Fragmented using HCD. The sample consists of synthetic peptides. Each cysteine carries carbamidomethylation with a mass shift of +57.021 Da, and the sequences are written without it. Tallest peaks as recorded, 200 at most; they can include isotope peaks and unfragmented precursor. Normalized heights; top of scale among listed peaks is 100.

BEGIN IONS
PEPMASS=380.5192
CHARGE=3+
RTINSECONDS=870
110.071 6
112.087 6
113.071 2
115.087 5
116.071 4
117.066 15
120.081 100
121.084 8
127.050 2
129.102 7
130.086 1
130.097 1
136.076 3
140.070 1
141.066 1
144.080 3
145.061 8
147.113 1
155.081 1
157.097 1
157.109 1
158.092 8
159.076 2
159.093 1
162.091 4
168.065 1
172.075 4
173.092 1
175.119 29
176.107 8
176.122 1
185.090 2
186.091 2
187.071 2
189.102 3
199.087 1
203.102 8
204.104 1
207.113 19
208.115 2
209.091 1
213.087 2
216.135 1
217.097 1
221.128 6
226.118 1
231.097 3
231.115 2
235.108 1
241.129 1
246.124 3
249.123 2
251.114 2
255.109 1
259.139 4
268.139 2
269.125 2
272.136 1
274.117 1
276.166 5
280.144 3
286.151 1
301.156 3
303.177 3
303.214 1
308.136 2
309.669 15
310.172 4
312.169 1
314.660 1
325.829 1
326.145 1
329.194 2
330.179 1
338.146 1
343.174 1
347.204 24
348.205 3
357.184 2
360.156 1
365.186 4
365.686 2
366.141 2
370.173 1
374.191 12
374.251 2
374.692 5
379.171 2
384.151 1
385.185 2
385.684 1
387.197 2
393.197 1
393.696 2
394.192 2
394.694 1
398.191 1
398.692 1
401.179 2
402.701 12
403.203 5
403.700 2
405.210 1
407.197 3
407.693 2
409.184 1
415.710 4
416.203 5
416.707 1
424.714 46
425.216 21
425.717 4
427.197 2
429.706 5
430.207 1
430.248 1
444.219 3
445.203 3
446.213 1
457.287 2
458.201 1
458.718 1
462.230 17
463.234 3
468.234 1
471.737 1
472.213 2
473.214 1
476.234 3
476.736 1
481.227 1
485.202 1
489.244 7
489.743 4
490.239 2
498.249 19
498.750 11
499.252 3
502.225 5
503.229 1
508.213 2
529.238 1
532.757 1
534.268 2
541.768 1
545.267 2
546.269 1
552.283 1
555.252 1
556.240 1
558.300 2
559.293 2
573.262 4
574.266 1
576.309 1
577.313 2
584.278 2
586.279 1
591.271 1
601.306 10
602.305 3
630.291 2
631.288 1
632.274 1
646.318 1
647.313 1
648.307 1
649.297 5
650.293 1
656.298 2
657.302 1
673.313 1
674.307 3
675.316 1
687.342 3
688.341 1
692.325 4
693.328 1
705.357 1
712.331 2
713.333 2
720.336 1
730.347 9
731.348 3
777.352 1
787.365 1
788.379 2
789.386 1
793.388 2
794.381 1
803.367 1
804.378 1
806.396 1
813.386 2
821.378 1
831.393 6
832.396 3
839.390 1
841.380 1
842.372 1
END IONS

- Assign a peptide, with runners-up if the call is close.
  GSFTERDATR, very strong

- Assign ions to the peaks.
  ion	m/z
y(1)	175.12
y(2)	276.17
y(3)	347.20
y(4)	462.23
y(5)++	309.67
y(6)++	374.19
y(7)++	424.71
y(8)++	498.25
y(9)++	541.77
b(2)	145.06
y(1)-H2O	157.11
y(1)-NH3	158.09
y(2)-NH3	259.14
y(3)-H2O	329.19
y(3)-NH3	330.18
y(4)-H2O	444.22
y(4)-NH3	445.20
y(5)-NH3	601.31
y(5)-NH3++	301.16
y(6)-NH3	730.35
y(6)-H2O++	365.19
y(7)-NH3	831.39
y(7)-H2O++	415.71
y(7)-NH3++	416.20
y(8)-H2O++	489.24
y(9)-H2O++	532.76
b(2)-H2O	127.05
b(3)-H2O	274.12
a(2)	117.07
internal-AT-H2O	155.08
internal-DA-CO	159.08
internal-AT	173.09
internal-DA	187.07
internal-TE-CO	203.10
internal-SF-CO	207.11
internal-TE-H2O	213.09
internal-SF-H2O	217.10
internal-FT-CO	221.13
internal-TE	231.10
internal-SF	235.11
internal-FT	249.12
internal-ER-H2O	268.14
internal-RD	272.14
internal-ER	286.15
internal-RDA	343.17
internal-TER	387.20
internal-ERD	401.18
internal-ERDA	472.21
internal-TERD	502.23
internal-FTER	534.27
imm R-NH3	112.09
imm F	120.08
imm F 13C	121.08
y(1) 13C	176.12
internal-TE-CO 13C	204.10
internal-SF-CO 13C	208.12
y(5)++ 13C	310.17
y(3) 13C	348.21
y(6)-H2O++ 13C	365.69
y(6)++ 13C	374.69
y(7)-NH3++ 13C	416.71
y(7)++ 13C	425.22
y(7)++ 13C2	425.72
y(4) 13C	463.23
internal-ERDA 13C	473.21
y(8)-H2O++ 13C	489.74
y(8)-H2O++ 13C2	490.24
y(8)++ 13C	498.75
y(8)++ 13C2	499.25
internal-TERD 13C	503.23
y(5)-NH3 13C	602.31
y(6)-NH3 13C	731.35
y(7)-NH3 13C	832.40

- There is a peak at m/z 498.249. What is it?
  m/z 498.249 is due to y(8)++, that is, the last 8 residues (FTERDATR), charge 2+.

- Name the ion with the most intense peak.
  The signal at m/z 120.081 is annotated imm F: the immonium ion of phenylalanine.